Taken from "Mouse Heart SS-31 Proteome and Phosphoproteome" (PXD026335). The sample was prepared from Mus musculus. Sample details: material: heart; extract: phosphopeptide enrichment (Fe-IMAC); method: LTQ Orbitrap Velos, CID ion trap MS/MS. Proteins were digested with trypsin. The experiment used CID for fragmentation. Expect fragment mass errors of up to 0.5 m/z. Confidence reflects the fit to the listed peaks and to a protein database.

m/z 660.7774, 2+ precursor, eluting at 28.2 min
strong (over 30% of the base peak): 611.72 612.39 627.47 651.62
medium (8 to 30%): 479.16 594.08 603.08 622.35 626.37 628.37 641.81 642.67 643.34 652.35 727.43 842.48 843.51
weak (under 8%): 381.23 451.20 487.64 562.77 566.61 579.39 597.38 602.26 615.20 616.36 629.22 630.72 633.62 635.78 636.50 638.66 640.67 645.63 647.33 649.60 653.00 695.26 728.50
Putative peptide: S(ph)PDVDTPEQPR
Reliability: very likely
Modifications: phosphorylation on S1; Chemical formula: C51H82N15O24P; Mass error: +0.6 ppm; Share of listed intensity explained: 47%; Backbone bonds with an ion: 3 of 10; Organism: Mus musculus; Residues the ladder does not order: S1-V4, P7-R11
Fragment assignments:
| m/z | ion |
|---|---|
| 381.23 | b4-H3PO4 |
| 451.20 | a4 |
| 479.16 | b4 |
| 594.08 | b5 |
| 597.38 | b6-H3PO4 |
| 611.72 | precursor-H3PO4++ |
| 626.37 | y5 |
| 651.62 | precursor-H2O++ |
| 695.26 | b6 |
| 727.43 | y6 |
| 728.50 | y6 isotope |
| 842.48 | y7 |
| 843.51 | y7 isotope |